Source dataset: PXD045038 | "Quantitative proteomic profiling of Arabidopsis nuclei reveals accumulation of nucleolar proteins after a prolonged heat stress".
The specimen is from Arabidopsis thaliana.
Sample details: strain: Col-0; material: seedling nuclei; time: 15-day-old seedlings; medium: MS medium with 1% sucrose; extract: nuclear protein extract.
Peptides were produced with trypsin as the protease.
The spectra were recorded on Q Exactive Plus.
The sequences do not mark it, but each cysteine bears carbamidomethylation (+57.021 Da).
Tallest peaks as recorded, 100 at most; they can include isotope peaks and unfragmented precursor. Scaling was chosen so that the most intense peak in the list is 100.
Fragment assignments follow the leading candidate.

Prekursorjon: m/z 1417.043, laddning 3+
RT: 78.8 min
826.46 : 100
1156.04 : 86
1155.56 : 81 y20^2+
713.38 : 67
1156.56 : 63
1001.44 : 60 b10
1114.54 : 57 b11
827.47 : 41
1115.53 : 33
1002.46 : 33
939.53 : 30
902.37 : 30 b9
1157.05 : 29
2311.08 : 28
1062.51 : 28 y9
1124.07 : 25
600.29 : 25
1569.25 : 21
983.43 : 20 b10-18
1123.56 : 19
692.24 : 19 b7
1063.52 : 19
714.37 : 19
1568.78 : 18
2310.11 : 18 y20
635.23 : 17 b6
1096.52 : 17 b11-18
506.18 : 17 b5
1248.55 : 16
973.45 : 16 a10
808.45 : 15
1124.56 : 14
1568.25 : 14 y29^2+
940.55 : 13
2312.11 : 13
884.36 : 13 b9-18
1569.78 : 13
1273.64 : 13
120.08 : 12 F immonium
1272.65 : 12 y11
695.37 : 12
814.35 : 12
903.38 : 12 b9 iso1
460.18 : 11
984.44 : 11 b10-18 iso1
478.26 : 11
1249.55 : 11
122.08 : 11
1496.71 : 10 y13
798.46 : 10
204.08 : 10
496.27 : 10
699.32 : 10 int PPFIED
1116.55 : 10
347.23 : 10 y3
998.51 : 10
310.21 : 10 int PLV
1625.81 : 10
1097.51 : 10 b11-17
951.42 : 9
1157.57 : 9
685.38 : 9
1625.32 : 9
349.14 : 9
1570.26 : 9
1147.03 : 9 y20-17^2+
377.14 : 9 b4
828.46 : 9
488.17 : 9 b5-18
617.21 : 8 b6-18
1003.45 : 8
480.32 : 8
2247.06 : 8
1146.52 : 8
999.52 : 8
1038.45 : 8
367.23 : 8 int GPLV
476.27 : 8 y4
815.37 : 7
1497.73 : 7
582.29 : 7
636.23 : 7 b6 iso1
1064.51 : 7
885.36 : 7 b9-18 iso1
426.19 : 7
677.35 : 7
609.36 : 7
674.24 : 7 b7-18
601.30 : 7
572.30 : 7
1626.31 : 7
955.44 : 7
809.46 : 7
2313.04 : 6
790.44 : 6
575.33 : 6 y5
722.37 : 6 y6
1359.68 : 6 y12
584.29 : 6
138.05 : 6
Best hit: N(+0.98)GGFEEGPLVLPGSTTGVLIPPFIEDDHSPLPGWM(+15.99)VESLK (85%)
Explained intensity: 35%
Bond coverage: 16 of 39